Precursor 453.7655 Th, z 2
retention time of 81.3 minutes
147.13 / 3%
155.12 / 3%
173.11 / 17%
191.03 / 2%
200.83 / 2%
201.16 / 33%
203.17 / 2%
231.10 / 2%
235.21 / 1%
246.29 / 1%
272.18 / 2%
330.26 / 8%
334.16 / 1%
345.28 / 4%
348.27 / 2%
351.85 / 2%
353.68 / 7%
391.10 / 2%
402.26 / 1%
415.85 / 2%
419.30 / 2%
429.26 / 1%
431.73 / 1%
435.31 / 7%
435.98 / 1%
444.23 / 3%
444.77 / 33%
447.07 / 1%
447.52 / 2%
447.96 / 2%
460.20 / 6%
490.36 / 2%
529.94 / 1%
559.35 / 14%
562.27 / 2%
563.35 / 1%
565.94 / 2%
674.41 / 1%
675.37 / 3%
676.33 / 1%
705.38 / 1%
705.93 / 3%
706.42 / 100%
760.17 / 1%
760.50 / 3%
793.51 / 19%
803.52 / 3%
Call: LSFVDVVK, probability 99%
Molecular formula: C43H71N9O12 | Theoretical neutral mass: 905.5222 Da | Mass error: -6.4 ppm | Cleavages seen: 6 of 7 | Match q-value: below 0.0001 | Protein's organism: Prymnesium parvum | Observed mass: 905.516 Da
Peaks accounted for:
y1+ 147.13
a2+ 173.11
b2+ 201.16
b3-H2O+ 330.26
y3+ 345.28
b3+ 348.27
y6++ 353.68
a4+ 419.30
prec-H2O++ 444.77
y4+ 460.20
y5+ 559.35
y6+ 706.42
b7+ 760.50
y7+ 793.51

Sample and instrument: The sample was obtained from Prymnesium parvum. Sample details: strain: 12B1; material: lyophilized cell pellet; extract: tryptic peptides (urea/SDS lysate). Cleavage enzyme: trypsin. Acquisition: CID on Orbitrap Fusion. Fragment masses are of low resolution, good to about 0.5 m/z.